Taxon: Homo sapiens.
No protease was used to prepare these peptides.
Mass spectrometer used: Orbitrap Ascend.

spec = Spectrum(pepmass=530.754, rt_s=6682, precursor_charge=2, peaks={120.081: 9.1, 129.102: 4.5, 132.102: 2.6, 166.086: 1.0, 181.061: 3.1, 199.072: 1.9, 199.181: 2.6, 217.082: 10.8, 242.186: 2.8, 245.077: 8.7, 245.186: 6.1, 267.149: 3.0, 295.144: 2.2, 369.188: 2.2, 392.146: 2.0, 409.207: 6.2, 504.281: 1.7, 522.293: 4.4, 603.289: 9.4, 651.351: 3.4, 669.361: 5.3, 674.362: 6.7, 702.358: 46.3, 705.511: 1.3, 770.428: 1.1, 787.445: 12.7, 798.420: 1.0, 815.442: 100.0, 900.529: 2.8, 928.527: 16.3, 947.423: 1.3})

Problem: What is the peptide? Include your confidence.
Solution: DEFFLKDF
Confidence in the match: 99%

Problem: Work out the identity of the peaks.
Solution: {"y1": 166.086, "y3": 409.207, "y4": 522.293, "y5": 669.361, "b2": 245.077, "b3": 392.146, "y4-18": 504.281, "y5-18": 651.351, "y6-18": 798.420, "a2": 217.082, "immonium F": 120.081}
Likely interfering peptide: RPDSFVLIL (2+, m/z 530.31): y1 132.102, y2 245.186, b3 369.188, b5 603.289, b6 702.358, b7 815.442, b8 928.527